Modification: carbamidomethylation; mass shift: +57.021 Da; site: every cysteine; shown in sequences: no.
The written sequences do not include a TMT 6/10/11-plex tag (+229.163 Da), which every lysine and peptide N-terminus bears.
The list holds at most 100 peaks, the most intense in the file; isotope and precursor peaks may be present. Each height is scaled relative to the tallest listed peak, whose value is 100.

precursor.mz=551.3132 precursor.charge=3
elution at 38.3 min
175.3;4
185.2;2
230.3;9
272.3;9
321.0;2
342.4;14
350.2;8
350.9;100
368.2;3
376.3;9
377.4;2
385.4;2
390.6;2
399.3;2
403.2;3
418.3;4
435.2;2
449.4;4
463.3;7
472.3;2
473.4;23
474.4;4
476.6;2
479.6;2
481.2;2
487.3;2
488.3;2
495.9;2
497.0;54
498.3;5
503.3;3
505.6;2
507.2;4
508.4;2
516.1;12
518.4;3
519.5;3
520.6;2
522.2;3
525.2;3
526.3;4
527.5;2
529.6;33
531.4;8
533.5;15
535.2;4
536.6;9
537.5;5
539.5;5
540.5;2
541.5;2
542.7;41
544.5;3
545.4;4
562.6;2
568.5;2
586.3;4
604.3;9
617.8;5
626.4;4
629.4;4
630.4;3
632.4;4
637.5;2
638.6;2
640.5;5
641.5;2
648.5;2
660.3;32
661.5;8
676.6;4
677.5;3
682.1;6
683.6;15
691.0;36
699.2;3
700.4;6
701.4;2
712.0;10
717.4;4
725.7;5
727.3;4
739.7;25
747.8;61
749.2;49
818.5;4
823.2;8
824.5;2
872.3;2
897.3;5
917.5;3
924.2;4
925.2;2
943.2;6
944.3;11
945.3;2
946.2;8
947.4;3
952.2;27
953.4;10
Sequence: GMLEYEPAKR
How sure: near certain
Theoretical neutral mass: 1650.9169 Da | Backbone bonds with an ion: 6 of 9 | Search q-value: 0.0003 | Species: Homo sapiens
Peaks accounted for:
- y4(2+), 350.9
- y6(2+), 497.0
- b4, 660.3
- b6, 952.2
- b9(2+), 739.7
- y9(2+), 683.6
- b6 13C, 953.4
- b4 13C, 661.5
- b3, 531.4
- b2, 418.3
- y1, 175.3
- a3, 503.3

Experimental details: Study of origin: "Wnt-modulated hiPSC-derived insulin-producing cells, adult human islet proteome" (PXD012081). Sample: Homo sapiens. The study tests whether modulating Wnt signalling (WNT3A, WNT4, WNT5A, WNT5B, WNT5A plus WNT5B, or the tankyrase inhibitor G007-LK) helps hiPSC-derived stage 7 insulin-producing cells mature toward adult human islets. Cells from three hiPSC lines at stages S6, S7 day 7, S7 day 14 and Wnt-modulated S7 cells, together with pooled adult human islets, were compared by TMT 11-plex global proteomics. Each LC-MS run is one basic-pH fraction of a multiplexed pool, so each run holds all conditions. Sample conditions: run type: fraction series; material: hiPSC-derived pancreatic endocrine cells and adult pancreatic islets (mixed in TMT pool); extract: basic pH reversed-phase peptide fraction. The proteins had been digested by trypsin. Tandem mass spectra were obtained on Orbitrap Fusion by means of CID fragmentation. Fragment tolerance: 0.5 m/z.